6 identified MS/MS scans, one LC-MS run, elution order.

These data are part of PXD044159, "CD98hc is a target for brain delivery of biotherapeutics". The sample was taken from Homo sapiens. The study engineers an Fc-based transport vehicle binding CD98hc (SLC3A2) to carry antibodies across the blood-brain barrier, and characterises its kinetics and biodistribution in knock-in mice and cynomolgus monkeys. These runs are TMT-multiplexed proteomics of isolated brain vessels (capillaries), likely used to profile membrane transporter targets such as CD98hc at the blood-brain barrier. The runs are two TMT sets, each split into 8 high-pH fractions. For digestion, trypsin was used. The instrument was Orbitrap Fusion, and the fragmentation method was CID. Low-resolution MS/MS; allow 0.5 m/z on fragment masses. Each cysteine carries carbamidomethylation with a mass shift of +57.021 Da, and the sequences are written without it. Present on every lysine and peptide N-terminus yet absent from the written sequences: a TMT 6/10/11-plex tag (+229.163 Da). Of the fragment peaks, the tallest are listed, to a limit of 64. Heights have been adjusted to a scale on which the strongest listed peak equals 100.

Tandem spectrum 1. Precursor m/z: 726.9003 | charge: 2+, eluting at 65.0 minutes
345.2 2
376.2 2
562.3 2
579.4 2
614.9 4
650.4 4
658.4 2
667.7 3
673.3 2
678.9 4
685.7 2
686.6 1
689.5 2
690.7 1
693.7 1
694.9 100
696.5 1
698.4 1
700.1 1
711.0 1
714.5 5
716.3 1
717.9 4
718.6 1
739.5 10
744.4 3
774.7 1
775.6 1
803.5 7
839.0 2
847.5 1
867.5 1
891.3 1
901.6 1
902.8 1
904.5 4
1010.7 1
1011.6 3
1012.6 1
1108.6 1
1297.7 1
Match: DLSQAM(ox)WK
Confidence in the match: strong, 90%
Other possibilities: n/a
Precursor mass error: +0.8 ppm; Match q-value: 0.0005
Ions assigned:
345.2 2 unassigned
376.2 2 unassigned
562.3 2 y(2)
579.4 2 unassigned
614.9 4 unassigned
650.4 4 unassigned
658.4 2 unassigned
667.7 3 unassigned
673.3 2 b(4)
678.9 4 unassigned
685.7 2 unassigned
686.6 1 unassigned
689.5 2 unassigned
690.7 1 unassigned
693.7 1 unassigned
694.9 100 unassigned
696.5 1 unassigned
698.4 1 unassigned
700.1 1 unassigned
711.0 1 unassigned
714.5 5 unassigned
716.3 1 unassigned
717.9 4 p-H2O^2
718.6 1 unassigned
739.5 10 unassigned
744.4 3 b(5)
774.7 1 unassigned
775.6 1 unassigned
803.5 7 unassigned
839.0 2 unassigned
847.5 1 unassigned
867.5 1 unassigned
891.3 1 unassigned
901.6 1 unassigned
902.8 1 unassigned
904.5 4 unassigned
1010.7 1 unassigned
1011.6 3 unassigned
1012.6 1 unassigned
1108.6 1 unassigned
1297.7 1 unassigned

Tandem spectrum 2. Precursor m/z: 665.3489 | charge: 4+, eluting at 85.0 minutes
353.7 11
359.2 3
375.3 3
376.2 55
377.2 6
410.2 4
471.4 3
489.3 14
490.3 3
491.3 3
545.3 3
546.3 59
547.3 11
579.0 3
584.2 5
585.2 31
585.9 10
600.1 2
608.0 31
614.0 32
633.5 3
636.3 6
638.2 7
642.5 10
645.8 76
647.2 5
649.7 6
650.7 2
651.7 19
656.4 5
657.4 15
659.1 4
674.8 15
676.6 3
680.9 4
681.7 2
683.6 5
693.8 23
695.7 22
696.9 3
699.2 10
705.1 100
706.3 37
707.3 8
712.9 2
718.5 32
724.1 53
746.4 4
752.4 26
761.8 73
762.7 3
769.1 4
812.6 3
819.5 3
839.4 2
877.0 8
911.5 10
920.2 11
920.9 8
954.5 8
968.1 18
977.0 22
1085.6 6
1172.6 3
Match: MPHVQYIHTEASESLCGLK
Confidence in the match: strong, 90%
Other possibilities: n/a
Precursor mass error: -1.7 ppm; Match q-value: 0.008
Ions assigned:
353.7 11 y(4)^2
359.2 3 y(1)-NH3
375.3 3 unassigned
376.2 55 y(1)
377.2 6 y(1) iso1
410.2 4 y(5)^2
471.4 3 y(2)-H2O
489.3 14 y(2)
490.3 3 y(2) iso1
491.3 3 unassigned
545.3 3 unassigned
546.3 59 y(3)
547.3 11 y(3) iso1
579.0 3 unassigned
584.2 5 unassigned
585.2 31 b(13)^3
585.9 10 unassigned
600.1 2 unassigned
608.0 31 unassigned
614.0 32 b(14)^3
633.5 3 unassigned
636.3 6 unassigned
638.2 7 unassigned
642.5 10 unassigned
645.8 76 unassigned
647.2 5 unassigned
649.7 6 unassigned
650.7 2 unassigned
651.7 19 b(15)^3
656.4 5 unassigned
657.4 15 unassigned
659.1 4 unassigned
674.8 15 unassigned
676.6 3 unassigned
680.9 4 unassigned
681.7 2 unassigned
683.6 5 unassigned
693.8 23 unassigned
695.7 22 unassigned
696.9 3 unassigned
699.2 10 unassigned
705.1 100 b(16)^3
706.3 37 unassigned
707.3 8 unassigned
712.9 2 unassigned
718.5 32 unassigned
724.1 53 b(17)^3
746.4 4 unassigned
752.4 26 unassigned
761.8 73 b(18)^3
762.7 3 unassigned
769.1 4 b(11)^2
812.6 3 b(12)^2
819.5 3 y(5)
839.4 2 unassigned
877.0 8 b(13)^2
911.5 10 b(14)-H2O^2
920.2 11 b(14)^2
920.9 8 unassigned
954.5 8 unassigned
968.1 18 b(15)-H2O^2
977.0 22 b(15)^2
1085.6 6 b(17)^2
1172.6 3 unassigned

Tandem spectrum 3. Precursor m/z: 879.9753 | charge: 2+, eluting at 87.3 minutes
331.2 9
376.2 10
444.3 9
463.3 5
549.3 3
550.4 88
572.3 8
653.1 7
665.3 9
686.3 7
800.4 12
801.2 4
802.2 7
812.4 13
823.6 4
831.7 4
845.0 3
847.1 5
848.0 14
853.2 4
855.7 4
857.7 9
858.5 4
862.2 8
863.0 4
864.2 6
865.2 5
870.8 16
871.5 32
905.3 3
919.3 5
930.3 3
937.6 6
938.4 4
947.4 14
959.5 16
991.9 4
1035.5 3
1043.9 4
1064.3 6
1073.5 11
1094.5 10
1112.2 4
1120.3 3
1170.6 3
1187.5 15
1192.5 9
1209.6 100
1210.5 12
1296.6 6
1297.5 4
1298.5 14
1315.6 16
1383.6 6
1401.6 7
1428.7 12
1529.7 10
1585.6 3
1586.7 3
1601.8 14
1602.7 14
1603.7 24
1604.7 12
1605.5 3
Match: TIQNNFFDSSK
Confidence in the match: very strong, 99%
Other possibilities: n/a
Precursor mass error: +0.4 ppm; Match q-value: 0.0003
Ions assigned:
331.2 9 b(1)
376.2 10 y(1)
444.3 9 b(2)
463.3 5 y(2)
549.3 3 unassigned
550.4 88 y(3)
572.3 8 b(3)
653.1 7 unassigned
665.3 9 y(4)
686.3 7 b(4)
800.4 12 b(5)
801.2 4 unassigned
802.2 7 unassigned
812.4 13 y(5)
823.6 4 unassigned
831.7 4 unassigned
845.0 3 unassigned
847.1 5 unassigned
848.0 14 unassigned
853.2 4 unassigned
855.7 4 unassigned
857.7 9 unassigned
858.5 4 unassigned
862.2 8 unassigned
863.0 4 unassigned
864.2 6 unassigned
865.2 5 unassigned
870.8 16 p-H2O^2
871.5 32 unassigned
905.3 3 unassigned
919.3 5 unassigned
930.3 3 unassigned
937.6 6 unassigned
938.4 4 unassigned
947.4 14 b(6)
959.5 16 y(6)
991.9 4 unassigned
1035.5 3 unassigned
1043.9 4 unassigned
1064.3 6 unassigned
1073.5 11 y(7)
1094.5 10 b(7)
1112.2 4 unassigned
1120.3 3 unassigned
1170.6 3 y(8)-NH3
1187.5 15 y(8)
1192.5 9 b(8)-NH3
1209.6 100 b(8)
1210.5 12 b(8) iso1
1296.6 6 b(9)
1297.5 4 unassigned
1298.5 14 y(9)-NH3
1315.6 16 y(9)
1383.6 6 b(10)
1401.6 7 unassigned
1428.7 12 y(10)
1529.7 10 unassigned
1585.6 3 unassigned
1586.7 3 unassigned
1601.8 14 unassigned
1602.7 14 unassigned
1603.7 24 unassigned
1604.7 12 unassigned
1605.5 3 unassigned

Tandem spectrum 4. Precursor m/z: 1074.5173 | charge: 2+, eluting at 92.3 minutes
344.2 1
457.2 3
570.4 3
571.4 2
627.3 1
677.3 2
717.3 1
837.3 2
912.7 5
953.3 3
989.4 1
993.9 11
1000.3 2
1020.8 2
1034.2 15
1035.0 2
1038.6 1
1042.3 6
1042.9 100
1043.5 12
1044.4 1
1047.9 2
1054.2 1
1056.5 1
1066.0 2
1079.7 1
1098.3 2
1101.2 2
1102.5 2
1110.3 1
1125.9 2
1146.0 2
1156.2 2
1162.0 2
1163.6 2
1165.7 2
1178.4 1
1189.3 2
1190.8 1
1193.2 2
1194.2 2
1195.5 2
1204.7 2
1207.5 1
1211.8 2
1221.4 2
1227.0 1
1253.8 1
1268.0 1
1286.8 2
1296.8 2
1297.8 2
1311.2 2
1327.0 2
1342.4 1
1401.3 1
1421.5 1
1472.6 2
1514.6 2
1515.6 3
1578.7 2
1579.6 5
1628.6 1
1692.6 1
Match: NLIGTYM(ox)CICGPGYQR
Confidence in the match: strong, 90%
Other possibilities: n/a
Precursor mass error: +1.7 ppm; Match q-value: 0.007
Ions assigned:
344.2 1 unassigned
457.2 3 b(2)
570.4 3 b(3)
571.4 2 unassigned
627.3 1 unassigned
677.3 2 unassigned
717.3 1 unassigned
837.3 2 unassigned
912.7 5 unassigned
953.3 3 unassigned
989.4 1 unassigned
993.9 11 unassigned
1000.3 2 unassigned
1020.8 2 unassigned
1034.2 15 unassigned
1035.0 2 unassigned
1038.6 1 unassigned
1042.3 6 unassigned
1042.9 100 unassigned
1043.5 12 unassigned
1044.4 1 unassigned
1047.9 2 unassigned
1054.2 1 unassigned
1056.5 1 unassigned
1066.0 2 unassigned
1079.7 1 unassigned
1098.3 2 unassigned
1101.2 2 unassigned
1102.5 2 unassigned
1110.3 1 unassigned
1125.9 2 unassigned
1146.0 2 unassigned
1156.2 2 unassigned
1162.0 2 unassigned
1163.6 2 unassigned
1165.7 2 unassigned
1178.4 1 unassigned
1189.3 2 unassigned
1190.8 1 unassigned
1193.2 2 unassigned
1194.2 2 unassigned
1195.5 2 unassigned
1204.7 2 unassigned
1207.5 1 unassigned
1211.8 2 unassigned
1221.4 2 unassigned
1227.0 1 unassigned
1253.8 1 unassigned
1268.0 1 unassigned
1286.8 2 unassigned
1296.8 2 unassigned
1297.8 2 unassigned
1311.2 2 unassigned
1327.0 2 unassigned
1342.4 1 unassigned
1401.3 1 unassigned
1421.5 1 unassigned
1472.6 2 unassigned
1514.6 2 unassigned
1515.6 3 unassigned
1578.7 2 y(13)
1579.6 5 unassigned
1628.6 1 unassigned
1692.6 1 unassigned

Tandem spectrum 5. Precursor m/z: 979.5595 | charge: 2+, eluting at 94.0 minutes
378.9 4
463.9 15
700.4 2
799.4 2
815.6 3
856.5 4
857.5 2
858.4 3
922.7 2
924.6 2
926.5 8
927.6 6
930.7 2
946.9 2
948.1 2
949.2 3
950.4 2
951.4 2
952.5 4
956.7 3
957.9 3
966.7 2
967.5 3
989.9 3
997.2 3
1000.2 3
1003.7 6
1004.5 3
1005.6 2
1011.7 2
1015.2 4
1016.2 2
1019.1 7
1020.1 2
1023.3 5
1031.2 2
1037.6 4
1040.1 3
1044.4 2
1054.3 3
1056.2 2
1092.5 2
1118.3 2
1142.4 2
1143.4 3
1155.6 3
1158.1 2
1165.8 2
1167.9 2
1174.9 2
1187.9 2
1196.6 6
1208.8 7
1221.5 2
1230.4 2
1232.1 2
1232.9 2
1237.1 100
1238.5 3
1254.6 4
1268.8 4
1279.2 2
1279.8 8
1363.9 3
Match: HLQEYQDLLNVK
Confidence in the match: strong, 90%
Other possibilities: n/a
Precursor mass error: +0.3 ppm; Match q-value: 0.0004
Ions assigned:
378.9 4 unassigned
463.9 15 unassigned
700.4 2 unassigned
799.4 2 unassigned
815.6 3 y(5)
856.5 4 unassigned
857.5 2 unassigned
858.4 3 unassigned
922.7 2 unassigned
924.6 2 unassigned
926.5 8 unassigned
927.6 6 unassigned
930.7 2 unassigned
946.9 2 unassigned
948.1 2 unassigned
949.2 3 unassigned
950.4 2 unassigned
951.4 2 unassigned
952.5 4 unassigned
956.7 3 unassigned
957.9 3 unassigned
966.7 2 unassigned
967.5 3 unassigned
989.9 3 unassigned
997.2 3 unassigned
1000.2 3 unassigned
1003.7 6 unassigned
1004.5 3 unassigned
1005.6 2 unassigned
1011.7 2 unassigned
1015.2 4 unassigned
1016.2 2 unassigned
1019.1 7 unassigned
1020.1 2 unassigned
1023.3 5 unassigned
1031.2 2 unassigned
1037.6 4 unassigned
1040.1 3 unassigned
1044.4 2 unassigned
1054.3 3 unassigned
1056.2 2 unassigned
1092.5 2 unassigned
1118.3 2 unassigned
1142.4 2 unassigned
1143.4 3 b(7)
1155.6 3 unassigned
1158.1 2 unassigned
1165.8 2 unassigned
1167.9 2 unassigned
1174.9 2 unassigned
1187.9 2 unassigned
1196.6 6 unassigned
1208.8 7 unassigned
1221.5 2 unassigned
1230.4 2 unassigned
1232.1 2 unassigned
1232.9 2 unassigned
1237.1 100 unassigned
1238.5 3 b(8)-H2O
1254.6 4 unassigned
1268.8 4 unassigned
1279.2 2 unassigned
1279.8 8 unassigned
1363.9 3 unassigned

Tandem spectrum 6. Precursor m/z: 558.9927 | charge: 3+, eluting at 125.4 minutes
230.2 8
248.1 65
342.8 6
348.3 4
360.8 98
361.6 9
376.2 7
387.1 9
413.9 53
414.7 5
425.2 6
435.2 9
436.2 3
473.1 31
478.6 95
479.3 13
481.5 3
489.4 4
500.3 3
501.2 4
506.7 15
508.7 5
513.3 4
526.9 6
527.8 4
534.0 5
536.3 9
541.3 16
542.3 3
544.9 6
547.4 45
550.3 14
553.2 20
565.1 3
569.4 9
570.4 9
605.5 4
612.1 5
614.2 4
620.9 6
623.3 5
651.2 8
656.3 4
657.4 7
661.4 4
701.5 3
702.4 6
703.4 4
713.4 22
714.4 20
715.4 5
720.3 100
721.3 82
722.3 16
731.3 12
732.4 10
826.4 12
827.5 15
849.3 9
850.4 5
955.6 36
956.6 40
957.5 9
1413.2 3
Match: ILISGLEPSTPYR
Confidence in the match: very strong, 99%
Other possibilities: n/a
Precursor mass error: +0.5 ppm; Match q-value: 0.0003
Ions assigned:
230.2 8 unassigned
248.1 65 unassigned
342.8 6 unassigned
348.3 4 unassigned
360.8 98 y(6)^2
361.6 9 unassigned
376.2 7 unassigned
387.1 9 unassigned
413.9 53 b(6)^2
414.7 5 unassigned
425.2 6 y(7)^2
435.2 9 y(3)
436.2 3 y(3) iso1
473.1 31 unassigned
478.6 95 b(7)^2
479.3 13 unassigned
481.5 3 unassigned
489.4 4 unassigned
500.3 3 unassigned
501.2 4 unassigned
506.7 15 unassigned
508.7 5 unassigned
513.3 4 unassigned
526.9 6 b(8)^2
527.8 4 unassigned
534.0 5 unassigned
536.3 9 y(4)
541.3 16 unassigned
542.3 3 unassigned
544.9 6 unassigned
547.4 45 unassigned
550.3 14 unassigned
553.2 20 p-H2O^3
565.1 3 unassigned
569.4 9 b(3)
570.4 9 b(9)^2
605.5 4 unassigned
612.1 5 unassigned
614.2 4 unassigned
620.9 6 b(10)^2
623.3 5 y(5)
651.2 8 unassigned
656.3 4 b(4)
657.4 7 unassigned
661.4 4 unassigned
701.5 3 unassigned
702.4 6 y(6)-H2O
703.4 4 unassigned
713.4 22 b(5)
714.4 20 unassigned
715.4 5 unassigned
720.3 100 y(6)
721.3 82 unassigned
722.3 16 unassigned
731.3 12 unassigned
732.4 10 unassigned
826.4 12 b(6)
827.5 15 unassigned
849.3 9 y(7)
850.4 5 y(7) iso1
955.6 36 b(7)
956.6 40 unassigned
957.5 9 unassigned
1413.2 3 unassigned